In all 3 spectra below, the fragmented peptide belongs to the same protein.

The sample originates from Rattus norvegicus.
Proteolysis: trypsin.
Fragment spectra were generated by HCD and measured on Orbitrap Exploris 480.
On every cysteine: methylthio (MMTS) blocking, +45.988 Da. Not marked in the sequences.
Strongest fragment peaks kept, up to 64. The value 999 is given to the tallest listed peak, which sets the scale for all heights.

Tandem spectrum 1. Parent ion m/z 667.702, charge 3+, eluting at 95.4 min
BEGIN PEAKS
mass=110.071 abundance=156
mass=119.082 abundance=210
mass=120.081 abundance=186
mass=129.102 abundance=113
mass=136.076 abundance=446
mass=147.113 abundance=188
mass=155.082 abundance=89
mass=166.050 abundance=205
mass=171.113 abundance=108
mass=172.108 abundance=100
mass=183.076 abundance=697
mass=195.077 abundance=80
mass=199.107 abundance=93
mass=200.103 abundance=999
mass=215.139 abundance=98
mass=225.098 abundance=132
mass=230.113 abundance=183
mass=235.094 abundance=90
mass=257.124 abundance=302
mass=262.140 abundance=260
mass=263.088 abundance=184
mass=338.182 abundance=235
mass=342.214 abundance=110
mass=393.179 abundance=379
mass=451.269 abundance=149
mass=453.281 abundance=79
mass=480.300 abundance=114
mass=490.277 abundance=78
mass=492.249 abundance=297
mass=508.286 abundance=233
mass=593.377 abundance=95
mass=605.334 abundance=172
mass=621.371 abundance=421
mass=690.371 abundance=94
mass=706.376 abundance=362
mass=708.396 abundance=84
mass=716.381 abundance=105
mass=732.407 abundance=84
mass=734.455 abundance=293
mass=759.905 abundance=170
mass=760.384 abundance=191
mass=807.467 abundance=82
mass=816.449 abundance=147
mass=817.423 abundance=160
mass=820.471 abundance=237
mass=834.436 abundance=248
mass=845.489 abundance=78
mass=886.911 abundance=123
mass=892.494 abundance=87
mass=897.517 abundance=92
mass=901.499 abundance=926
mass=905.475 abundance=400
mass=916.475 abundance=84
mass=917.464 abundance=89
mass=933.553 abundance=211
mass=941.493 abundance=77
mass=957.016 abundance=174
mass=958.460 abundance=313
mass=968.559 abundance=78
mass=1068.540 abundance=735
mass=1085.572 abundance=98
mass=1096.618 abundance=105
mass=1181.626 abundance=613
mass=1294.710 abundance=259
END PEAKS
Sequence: AQGLISHIIYAQTLVMDK
Match probability: 0.99
Annotated peaks: 110.07 [Imm-H]; 129.10 [y1-H2O]; 136.08 [Imm-Y]; 147.11 [y1]; 171.11 [int. GL]; 172.11 [a2]; 183.08 [b2-NH3]; 200.10 [b2]; 215.14 [int. TL]; 225.10 [int. SH]; 230.11 [int. QT]; 257.12 [b3]; 262.14 [y2]; 338.18 [int. ISH]; 393.18 [y3]; 451.27 [int. LISH]; 492.25 [y4]; 605.33 [y5]; 690.37 [b13-NH3^2]; 706.38 [y6]; 716.38 [y12^2]; 759.91 [y13^2]; 816.45 [y14^2]; 820.47 [b8]; 834.44 [y7]; 892.49 [y16-H2O^2]; 901.50 [y16^2]; 905.48 [y8]; 933.55 [b9]; 957.02 [y17-NH3^2]; 1068.54 [y9]; 1096.62 [b10]; 1181.63 [y10]; 1294.71 [y11]

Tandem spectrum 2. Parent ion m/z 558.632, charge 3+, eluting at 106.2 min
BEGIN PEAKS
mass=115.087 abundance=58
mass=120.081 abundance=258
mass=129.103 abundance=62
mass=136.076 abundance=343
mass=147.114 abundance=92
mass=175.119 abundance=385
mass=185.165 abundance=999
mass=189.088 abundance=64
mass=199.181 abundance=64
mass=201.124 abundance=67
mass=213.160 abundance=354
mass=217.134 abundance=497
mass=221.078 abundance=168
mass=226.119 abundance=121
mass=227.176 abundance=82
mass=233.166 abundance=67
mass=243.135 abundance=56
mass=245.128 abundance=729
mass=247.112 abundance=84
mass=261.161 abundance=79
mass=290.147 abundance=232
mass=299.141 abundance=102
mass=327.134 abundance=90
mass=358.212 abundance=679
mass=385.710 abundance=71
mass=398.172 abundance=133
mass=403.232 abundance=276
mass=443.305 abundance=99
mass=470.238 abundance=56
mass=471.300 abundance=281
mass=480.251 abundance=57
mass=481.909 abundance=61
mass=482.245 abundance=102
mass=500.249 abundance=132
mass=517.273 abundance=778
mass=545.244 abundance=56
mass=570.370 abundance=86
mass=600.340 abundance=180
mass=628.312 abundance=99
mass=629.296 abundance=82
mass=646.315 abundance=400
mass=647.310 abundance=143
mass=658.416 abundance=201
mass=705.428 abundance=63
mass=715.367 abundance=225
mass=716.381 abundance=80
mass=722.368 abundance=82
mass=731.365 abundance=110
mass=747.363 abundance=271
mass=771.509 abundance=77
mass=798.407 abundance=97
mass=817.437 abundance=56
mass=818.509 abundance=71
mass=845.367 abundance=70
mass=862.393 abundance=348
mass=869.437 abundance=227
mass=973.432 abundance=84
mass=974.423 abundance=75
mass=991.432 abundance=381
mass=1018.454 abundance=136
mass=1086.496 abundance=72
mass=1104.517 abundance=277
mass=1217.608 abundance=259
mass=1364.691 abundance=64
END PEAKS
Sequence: LVPFLLEDTENLDR
Match probability: 0.99
Annotated peaks: 120.08 [Imm-F]; 175.12 [y1]; 185.17 [a2]; 199.18 [int. LL-CO]; 213.16 [b2]; 217.13 [int. PF-CO]; 227.18 [int. LL]; 233.17 [int. FL-CO]; 243.14 [int. LE]; 245.13 [int. PF]; 261.16 [int. FL]; 290.15 [y2]; 358.21 [int. PFL]; 403.23 [y3]; 471.30 [int. PFLL]; 500.25 [y4-NH3]; 517.27 [y4]; 570.37 [b5]; 600.34 [int. PFLLE]; 628.31 [y5-H2O]; 629.30 [y5-NH3]; 646.32 [y5]; 715.37 [int. PFLLED]; 731.37 [y12^2]; 747.36 [y6]; 845.37 [y7-NH3]; 862.39 [y7]; 973.43 [y8-H2O]; 991.43 [y8]; 1086.50 [y9-H2O]; 1104.52 [y9]; 1217.61 [y10]

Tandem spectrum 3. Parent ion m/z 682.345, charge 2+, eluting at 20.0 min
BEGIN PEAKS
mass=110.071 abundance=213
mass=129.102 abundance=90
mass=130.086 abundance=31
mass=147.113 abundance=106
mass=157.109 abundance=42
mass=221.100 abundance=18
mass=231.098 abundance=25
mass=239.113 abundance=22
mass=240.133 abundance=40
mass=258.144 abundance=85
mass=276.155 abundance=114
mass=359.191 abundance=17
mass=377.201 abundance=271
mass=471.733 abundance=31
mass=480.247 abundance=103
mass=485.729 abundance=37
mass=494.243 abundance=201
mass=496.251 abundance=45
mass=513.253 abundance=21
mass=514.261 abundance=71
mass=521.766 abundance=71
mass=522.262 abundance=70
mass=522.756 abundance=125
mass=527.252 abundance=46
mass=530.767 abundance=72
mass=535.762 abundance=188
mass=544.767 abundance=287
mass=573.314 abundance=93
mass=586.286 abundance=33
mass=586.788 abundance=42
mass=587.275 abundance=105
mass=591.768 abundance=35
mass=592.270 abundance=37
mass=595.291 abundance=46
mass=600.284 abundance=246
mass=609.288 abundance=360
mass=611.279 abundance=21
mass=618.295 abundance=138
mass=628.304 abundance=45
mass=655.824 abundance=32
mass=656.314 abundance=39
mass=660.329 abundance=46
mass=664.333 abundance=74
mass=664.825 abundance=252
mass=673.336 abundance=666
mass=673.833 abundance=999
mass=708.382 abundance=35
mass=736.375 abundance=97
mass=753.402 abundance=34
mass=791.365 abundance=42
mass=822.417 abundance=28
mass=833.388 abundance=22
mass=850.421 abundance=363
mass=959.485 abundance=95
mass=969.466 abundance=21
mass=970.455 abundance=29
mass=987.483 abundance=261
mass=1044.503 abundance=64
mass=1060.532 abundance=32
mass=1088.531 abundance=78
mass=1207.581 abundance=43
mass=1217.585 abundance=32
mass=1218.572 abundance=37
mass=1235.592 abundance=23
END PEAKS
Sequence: RGYPVYNHTEK
Match probability: 0.95
Annotated peaks: 110.07 [Imm-H]; 129.10 [y1-H2O]; 130.09 [y1-NH3]; 147.11 [y1]; 231.10 [int. TE]; 239.11 [int. HT]; 258.14 [y2-H2O]; 276.16 [y2]; 359.19 [y3-H2O]; 377.20 [y3]; 485.73 [b8-NH3^2]; 494.24 [b8^2]; 496.25 [y4-H2O]; 514.26 [y4]; 535.76 [b9-H2O^2]; 544.77 [b9^2]; 573.31 [b5]; 595.29 [y10-H2O^2]; 600.28 [b10-H2O^2]; 609.29 [b10^2]; 611.28 [y5-NH3]; 628.30 [y5]; 673.34 [parent-H2O^2]; 673.83 [parent-NH3^2]; 708.38 [a6]; 736.38 [b6]; 791.37 [y6]; 833.39 [b7-NH3]; 850.42 [b7]; 959.49 [a8]; 969.47 [b8-H2O]; 970.46 [b8-NH3]; 987.48 [b8]; 1060.53 [a9]; 1088.53 [b9]; 1207.58 [y10]

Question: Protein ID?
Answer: Glycine N-acyltransferase-like protein (Glyatl1, B1H250).

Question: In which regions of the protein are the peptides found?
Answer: LVPFLLEDTENLDR (142-155), AQGLISHIIYAQTLVMDK (239-256), RGYPVYNHTEK (257-267).

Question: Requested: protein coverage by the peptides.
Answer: 15% (43 of 296 residues).